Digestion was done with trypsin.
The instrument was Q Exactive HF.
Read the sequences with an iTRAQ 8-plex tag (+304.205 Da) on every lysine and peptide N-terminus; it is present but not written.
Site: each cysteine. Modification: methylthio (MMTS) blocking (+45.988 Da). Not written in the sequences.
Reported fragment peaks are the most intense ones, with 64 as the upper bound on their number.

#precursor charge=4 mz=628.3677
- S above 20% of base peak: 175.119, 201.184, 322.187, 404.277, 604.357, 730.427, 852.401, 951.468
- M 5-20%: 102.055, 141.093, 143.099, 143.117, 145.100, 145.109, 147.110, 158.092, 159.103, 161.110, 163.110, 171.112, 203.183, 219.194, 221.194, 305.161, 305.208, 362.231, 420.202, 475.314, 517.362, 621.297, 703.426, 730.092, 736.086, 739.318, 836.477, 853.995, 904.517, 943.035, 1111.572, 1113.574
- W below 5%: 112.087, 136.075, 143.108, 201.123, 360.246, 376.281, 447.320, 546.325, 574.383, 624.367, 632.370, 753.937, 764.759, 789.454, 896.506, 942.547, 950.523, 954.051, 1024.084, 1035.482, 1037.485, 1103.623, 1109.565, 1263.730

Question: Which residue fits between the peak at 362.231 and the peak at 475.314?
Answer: A gap of 113.083 fits leucine or isoleucine (L/I), residue mass 113.084.

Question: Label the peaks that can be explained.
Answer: 175.12: y1 | 322.19: y2 | 621.30: y5 | 1263.73: y8 | 632.37: y8^2 | 753.94: y10^2 | 854.00: y12^2 | 904.52: y13^2 | 954.05: y14^2 | 362.23: b1 | 475.31: b2 | 604.36: b3 | 703.43: b4 | 624.37: b9^2 | 730.43: b15^3 | 158.09: y1-NH3 | 305.16: y2-NH3 | 447.32: a2 | 201.12: internal VT | 942.55: internal PIKPSD | 102.06: imm(E) | 112.09: imm(R-NH3)

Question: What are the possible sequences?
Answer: {"GIEVTSISRPIKPSDFR": 0.99}
Probably co-isolated: VIGFDNMR (2+, m/z 628.34): 420.20: y3 | 517.36: b2 | 574.38: b3 | 739.32: y6 | 836.48: b5 | 852.40: y7 | 950.52: b6